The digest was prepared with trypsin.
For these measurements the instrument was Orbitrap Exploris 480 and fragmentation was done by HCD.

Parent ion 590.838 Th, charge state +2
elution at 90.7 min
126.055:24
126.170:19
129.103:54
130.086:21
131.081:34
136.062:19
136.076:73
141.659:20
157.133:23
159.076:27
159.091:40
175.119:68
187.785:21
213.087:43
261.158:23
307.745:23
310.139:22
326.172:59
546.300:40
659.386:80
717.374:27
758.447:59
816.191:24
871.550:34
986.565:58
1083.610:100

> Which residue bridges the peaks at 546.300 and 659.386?
The match is leucine or isoleucine (L/I): gap 113.086, residue mass 113.084.

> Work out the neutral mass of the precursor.
1179.661 Da [(m/z − 1.00728) × 2].

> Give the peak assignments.
y1 (175.119), internal PD (213.087), b3 (310.139), internal PDL (326.172), y5 (546.300), y6 (659.386), y7 (758.447), y8 (871.550), y9 (986.565), y10 (1083.610)

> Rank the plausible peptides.
PPDLVLSGINR (confidence 99%)

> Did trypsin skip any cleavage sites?
Zero missed sites.